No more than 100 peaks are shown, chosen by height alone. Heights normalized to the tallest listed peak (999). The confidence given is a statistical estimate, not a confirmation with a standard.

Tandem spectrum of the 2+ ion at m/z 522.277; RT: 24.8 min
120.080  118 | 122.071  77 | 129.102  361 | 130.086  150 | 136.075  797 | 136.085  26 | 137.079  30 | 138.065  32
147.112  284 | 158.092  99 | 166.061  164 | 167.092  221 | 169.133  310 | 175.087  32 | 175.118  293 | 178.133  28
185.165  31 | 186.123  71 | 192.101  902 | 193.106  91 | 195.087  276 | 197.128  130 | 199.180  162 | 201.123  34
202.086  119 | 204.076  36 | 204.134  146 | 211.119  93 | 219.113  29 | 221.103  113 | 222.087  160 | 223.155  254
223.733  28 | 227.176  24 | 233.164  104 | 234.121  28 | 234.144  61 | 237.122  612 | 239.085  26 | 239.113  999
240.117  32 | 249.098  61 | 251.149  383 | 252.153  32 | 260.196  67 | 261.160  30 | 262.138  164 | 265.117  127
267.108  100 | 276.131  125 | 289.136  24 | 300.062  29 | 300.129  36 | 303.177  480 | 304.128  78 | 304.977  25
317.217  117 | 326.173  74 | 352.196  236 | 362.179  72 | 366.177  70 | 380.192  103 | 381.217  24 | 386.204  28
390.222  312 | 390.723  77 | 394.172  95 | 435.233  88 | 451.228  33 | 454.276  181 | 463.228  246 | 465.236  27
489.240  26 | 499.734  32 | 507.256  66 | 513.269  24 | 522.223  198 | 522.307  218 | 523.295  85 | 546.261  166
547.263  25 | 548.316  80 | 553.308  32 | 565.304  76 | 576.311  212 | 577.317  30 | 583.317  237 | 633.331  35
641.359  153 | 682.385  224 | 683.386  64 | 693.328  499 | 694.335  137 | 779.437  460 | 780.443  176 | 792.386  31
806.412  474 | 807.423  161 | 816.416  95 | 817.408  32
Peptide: YTPVEHLGK (prob. 99%)
Intensity explained: 35%; From protein: Centrosome-associated protein ALMS1 (Alms1, Q8K4E0); Species: Mus musculus; Neutral mass: 1042.539 Da; Stretches of unproven order: Y1-T2
Matched peaks:
129.102 y1-H2O
130.086 y1-NH3
136.075 Y immonium
137.079 Y immonium 13C
147.112 y1
186.123 y2-H2O
204.134 y2
237.122 a2
265.117 b2
317.217 y3
362.179 int. EHL-H2O
366.177 int. VEH
380.192 int. EHL
381.217 y7-H2O^2+
390.222 y7^2+
390.723 y7^2+ 13C
454.276 y4
463.228 int. PVEH
513.269 parent-H2O^2+
565.304 y5-H2O
576.311 int. PVEHL
577.317 int. PVEHL 13C
583.317 y5
633.331 int. PVEHLG
682.385 y6
683.386 y6 13C
779.437 y7
780.443 y7 13C

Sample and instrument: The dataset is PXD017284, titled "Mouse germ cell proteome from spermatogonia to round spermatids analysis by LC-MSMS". The specimen is from Mus musculus. Recorded for this sample: material: male germ cells; fraction: fraction 2. Peptides were produced with trypsin as the protease. The instrument in this experiment was Q Exactive HF; ions were fragmented by HCD.